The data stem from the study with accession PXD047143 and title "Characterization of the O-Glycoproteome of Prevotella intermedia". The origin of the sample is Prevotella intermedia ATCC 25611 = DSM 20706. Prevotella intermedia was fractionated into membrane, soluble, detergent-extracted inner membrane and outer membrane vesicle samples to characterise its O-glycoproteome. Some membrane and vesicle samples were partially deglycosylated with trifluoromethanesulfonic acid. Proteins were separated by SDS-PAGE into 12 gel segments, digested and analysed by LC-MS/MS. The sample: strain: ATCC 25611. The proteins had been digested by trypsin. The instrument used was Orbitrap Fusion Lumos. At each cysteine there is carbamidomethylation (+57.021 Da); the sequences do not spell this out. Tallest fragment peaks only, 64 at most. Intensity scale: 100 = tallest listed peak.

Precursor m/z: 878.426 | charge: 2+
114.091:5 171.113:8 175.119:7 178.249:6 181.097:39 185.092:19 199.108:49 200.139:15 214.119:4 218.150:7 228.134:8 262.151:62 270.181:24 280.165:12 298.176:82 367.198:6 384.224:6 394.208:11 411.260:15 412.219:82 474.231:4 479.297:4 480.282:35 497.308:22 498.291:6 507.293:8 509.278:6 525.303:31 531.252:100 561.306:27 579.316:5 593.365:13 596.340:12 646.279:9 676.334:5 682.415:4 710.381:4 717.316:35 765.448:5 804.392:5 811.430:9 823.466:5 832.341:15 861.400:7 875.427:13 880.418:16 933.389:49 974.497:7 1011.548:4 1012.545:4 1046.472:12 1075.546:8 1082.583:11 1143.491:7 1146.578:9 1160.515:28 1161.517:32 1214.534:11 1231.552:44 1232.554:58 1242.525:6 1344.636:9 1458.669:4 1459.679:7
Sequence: (+42.01)-VGVNIANITDADGPDSR (80%)
Precursor neutral mass: 1754.837 Da
Peak assignments:
114.091 5 a1
171.113 8 a2
175.119 7 y1
178.249 6 unassigned
181.097 39 b2-H2O
185.092 19 unassigned
199.108 49 b2
200.139 15 int(NI-CO)
214.119 4 int(VN)
218.150 7 unassigned
228.134 8 int(NI)
262.151 62 y2
270.181 24 a3
280.165 12 b3-H2O
298.176 82 b3
367.198 6 unassigned
384.224 6 a4
394.208 11 b4-H2O
411.260 15 unassigned
412.219 82 b4
474.231 4 y4
479.297 4 unassigned
480.282 35 unassigned
497.308 22 a5
498.291 6 unassigned
507.293 8 b5-H2O
509.278 6 unassigned
525.303 31 b5
531.252 100 y5
561.306 27 unassigned
579.316 5 b6-NH3
593.365 13 unassigned
596.340 12 b6
646.279 9 y6
676.334 5 unassigned
682.415 4 unassigned
710.381 4 b7
717.316 35 y7
765.448 5 unassigned
804.392 5 unassigned
811.430 9 unassigned
823.466 5 b8
832.341 15 y8
861.400 7 unassigned
875.427 13 unassigned
880.418 16 unassigned
933.389 49 y9
974.497 7 unassigned
1011.548 4 unassigned
1012.545 4 unassigned
1046.472 12 y10
1075.546 8 unassigned
1082.583 11 unassigned
1143.491 7 y11-NH3
1146.578 9 unassigned
1160.515 28 y11
1161.517 32 y11 13C
1214.534 11 y12-NH3
1231.552 44 y12
1232.554 58 y12 13C
1242.525 6 unassigned
1344.636 9 y13
1458.669 4 y14
1459.679 7 y14 13C